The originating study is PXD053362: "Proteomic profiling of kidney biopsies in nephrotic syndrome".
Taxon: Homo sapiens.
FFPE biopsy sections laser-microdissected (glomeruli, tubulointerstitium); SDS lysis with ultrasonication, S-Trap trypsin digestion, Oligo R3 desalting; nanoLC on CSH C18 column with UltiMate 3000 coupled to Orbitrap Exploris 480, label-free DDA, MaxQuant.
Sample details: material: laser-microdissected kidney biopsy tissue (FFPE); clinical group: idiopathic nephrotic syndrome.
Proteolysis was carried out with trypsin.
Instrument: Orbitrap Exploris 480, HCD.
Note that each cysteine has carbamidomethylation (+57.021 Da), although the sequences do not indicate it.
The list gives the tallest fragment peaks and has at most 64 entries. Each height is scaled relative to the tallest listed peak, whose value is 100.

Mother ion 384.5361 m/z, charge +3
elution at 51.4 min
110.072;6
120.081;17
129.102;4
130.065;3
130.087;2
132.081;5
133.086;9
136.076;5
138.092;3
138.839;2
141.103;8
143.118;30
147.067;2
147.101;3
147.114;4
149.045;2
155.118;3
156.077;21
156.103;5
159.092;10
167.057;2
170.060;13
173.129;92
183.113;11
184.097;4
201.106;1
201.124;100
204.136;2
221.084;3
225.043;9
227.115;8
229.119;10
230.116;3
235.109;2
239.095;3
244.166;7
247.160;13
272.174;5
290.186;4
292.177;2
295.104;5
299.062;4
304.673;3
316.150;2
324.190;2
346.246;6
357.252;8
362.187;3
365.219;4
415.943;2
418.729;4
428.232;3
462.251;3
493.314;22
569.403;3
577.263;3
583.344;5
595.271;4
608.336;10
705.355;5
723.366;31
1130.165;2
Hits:
1) DLSLDDFK[Methyl]GK 90%
Mods: methylation on K8; Chemical formula: C51H82N12O18; Share of listed intensity explained: 42%; Bond coverage: 8 of 9; Source protein: Thioredoxin-dependent peroxide reductase, mitochondrial (PRDX3, P30048); Taxon: Homo sapiens; Precursor neutral mass: 1150.586 Da; Order taken from the database: D1-L2
Assigned peaks: immonium F (120.081), y1-H2O (129.102), y1-NH3 (130.087), y1 (147.114), a2 (201.124), y2 (204.136), b2 (229.119), y4++ (247.160), internal-FK[Methyl] (290.186), y5++ (304.673), b3 (316.150), y3 (346.246), y6++ (362.187), y7++ (418.729), y8++ (462.251), y4 (493.314), y5 (608.336), y6-H2O (705.355), y6 (723.366)